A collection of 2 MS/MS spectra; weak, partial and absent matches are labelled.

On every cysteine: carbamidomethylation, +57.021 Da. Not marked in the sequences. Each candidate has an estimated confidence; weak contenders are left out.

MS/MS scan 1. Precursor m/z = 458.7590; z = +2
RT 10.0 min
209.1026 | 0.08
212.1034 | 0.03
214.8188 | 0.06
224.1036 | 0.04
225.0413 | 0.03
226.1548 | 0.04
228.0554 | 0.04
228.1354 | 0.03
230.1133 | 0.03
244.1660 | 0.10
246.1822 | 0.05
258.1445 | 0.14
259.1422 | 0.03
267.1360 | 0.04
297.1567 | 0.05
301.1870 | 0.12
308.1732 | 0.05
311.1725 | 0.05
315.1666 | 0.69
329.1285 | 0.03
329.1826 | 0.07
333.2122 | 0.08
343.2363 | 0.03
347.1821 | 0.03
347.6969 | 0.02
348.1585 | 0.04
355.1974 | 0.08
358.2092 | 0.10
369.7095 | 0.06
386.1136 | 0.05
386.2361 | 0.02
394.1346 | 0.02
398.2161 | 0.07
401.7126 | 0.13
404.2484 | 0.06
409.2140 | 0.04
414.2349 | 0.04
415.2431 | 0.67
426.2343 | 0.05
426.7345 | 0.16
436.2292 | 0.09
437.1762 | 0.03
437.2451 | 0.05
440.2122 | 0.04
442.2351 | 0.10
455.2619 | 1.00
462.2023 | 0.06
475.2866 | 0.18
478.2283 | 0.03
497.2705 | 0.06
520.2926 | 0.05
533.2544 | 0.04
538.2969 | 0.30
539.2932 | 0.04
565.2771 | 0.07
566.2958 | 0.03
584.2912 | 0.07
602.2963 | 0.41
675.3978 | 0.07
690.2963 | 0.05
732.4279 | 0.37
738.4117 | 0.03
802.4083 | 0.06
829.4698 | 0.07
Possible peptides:
  SPGK(+72.02)AASVK (confidence 75%)
Peak labels:
int. AAS-18 212.1034
b3-18 224.1036
int. AAS 230.1133
y2 246.1822
int. ASV 258.1445
int. GK(+72.02)A 329.1826
y3 333.2122
int. PGK(+72.02) 355.1974
y7-17(2+) 358.2092
y4-18 386.2361
y4 404.2484
a4 414.2349
y8(2+) 415.2431
int. PGK(+72.02)A 426.2343
b4 442.2351
y5 475.2866
int. PGK(+72.02)AA 497.2705
b6-18 566.2958
y6 675.3978
y7 732.4279
y8 829.4698

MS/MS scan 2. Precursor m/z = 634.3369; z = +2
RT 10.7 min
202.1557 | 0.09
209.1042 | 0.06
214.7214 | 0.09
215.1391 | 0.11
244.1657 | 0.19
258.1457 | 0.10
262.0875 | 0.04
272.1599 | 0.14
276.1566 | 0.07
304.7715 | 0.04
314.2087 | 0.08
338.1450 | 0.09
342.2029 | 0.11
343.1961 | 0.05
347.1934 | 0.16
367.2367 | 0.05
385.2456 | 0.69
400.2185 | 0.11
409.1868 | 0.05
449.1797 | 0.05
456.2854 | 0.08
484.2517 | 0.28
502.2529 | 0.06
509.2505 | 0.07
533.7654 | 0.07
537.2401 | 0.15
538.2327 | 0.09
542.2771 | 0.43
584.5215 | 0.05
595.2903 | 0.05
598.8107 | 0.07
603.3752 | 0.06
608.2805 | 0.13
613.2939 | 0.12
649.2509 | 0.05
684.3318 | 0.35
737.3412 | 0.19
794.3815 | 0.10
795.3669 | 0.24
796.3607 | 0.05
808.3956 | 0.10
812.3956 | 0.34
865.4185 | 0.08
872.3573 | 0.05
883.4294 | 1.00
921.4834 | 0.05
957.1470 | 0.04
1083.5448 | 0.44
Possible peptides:
  ALK(+72.02)AQAEHAEK (confidence 75%)
Peak labels:
int. HA 209.1042
int. K(+72.02)A-28 244.1657
y2-18 258.1457
int. K(+72.02)A 272.1599
y2 276.1566
int. LK(+72.02) 314.2087
int. AEH 338.1450
y3 347.1934
b3-18 367.2367
b3 385.2456
int. K(+72.02)AQ 400.2185
int. AEHA 409.1868
b4 456.2854
y4 484.2517
y9-17(2+) 533.7654
y9(2+) 542.2771
y5-18 595.2903
y5 613.2939
y6 684.3318
y7-18 794.3815
y7-17 795.3669
y7 812.3956
y8-18 865.4185
y8 883.4294
b8 921.4834
y9 1083.5448

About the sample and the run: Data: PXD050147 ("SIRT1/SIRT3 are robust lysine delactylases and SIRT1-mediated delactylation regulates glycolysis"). Taxon: Homo sapiens. The study asks whether the sirtuins SIRT1 and SIRT3 remove lysine lactylation (Kla) and which proteins they target. Proteins from wild-type, SIRT1 knockout and SIRT3 knockout HepG2 cells were digested, and lactylated or acetylated peptides were enriched with pan-specific antibodies and quantified. Conditions of this sample: strain: HepG2; material: cells; health: hepatoblastoma; genotype: SIRT1 knockout; extract: lysine lactylation peptide enrichment (pan anti-Kla). Peptides were produced with trypsin as the protease. These are HCD spectra acquired on Q Exactive HF.